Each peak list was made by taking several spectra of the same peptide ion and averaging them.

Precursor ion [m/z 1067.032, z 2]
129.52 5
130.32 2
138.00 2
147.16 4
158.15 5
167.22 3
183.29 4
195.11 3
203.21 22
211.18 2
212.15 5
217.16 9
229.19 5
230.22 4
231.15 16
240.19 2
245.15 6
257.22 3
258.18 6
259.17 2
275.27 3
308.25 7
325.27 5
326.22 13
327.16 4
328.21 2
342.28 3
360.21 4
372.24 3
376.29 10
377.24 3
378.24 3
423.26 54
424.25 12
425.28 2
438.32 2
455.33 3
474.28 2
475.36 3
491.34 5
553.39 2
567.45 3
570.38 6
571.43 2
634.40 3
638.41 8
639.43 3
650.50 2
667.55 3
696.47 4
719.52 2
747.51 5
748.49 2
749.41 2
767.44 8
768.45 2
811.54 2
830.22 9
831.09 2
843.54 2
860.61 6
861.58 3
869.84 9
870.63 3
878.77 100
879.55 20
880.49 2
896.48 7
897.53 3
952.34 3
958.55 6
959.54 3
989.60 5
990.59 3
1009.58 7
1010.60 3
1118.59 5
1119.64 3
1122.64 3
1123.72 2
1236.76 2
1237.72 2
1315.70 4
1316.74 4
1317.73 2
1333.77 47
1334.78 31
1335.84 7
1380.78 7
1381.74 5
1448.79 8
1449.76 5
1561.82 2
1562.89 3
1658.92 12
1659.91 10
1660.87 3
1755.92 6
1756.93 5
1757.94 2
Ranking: {"MVFPPLDPNLLEEFDTQK": "very high, 99%"}
Mods: none
Theoretical neutral mass: 2132.0500 Da
Matched intensity: 56%
Backbone bonds with an ion: 16 of 17
Residues whose order the peaks leave open: M1-V2
Ions assigned:
y1: 147.16
a2: 203.21
b2: 231.15
y2-H2O: 257.22
y2-NH3: 258.18
y2: 275.27
b3-H2O: 360.21
y3: 376.29
y3 13C: 377.24
b3: 378.24
y4-NH3: 474.28
b4: 475.36
y4: 491.34
y5: 638.41
y5 13C: 639.43
y6: 767.44
y6 13C: 768.45
y14++: 830.22
y15++: 878.77
y7: 896.48
b8: 897.53
y8: 1009.58
y8 13C: 1010.60
y9: 1122.64
y9 13C: 1123.72
y10: 1236.76
b11: 1237.72
y11-H2O: 1315.70
y11-NH3: 1316.74
y11-NH3 13C: 1317.73
y11: 1333.77
y11 13C: 1334.78
y12: 1448.79
y12 13C: 1449.76
y13: 1561.82
y13 13C: 1562.89
y14: 1658.92
y14 13C: 1659.91
y15: 1755.92
y15 13C: 1756.93
b15: 1757.94

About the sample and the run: The sample comes from Zea mays. Fragmentation | HCD. The fragment scans are low resolution (about ±0.5 m/z).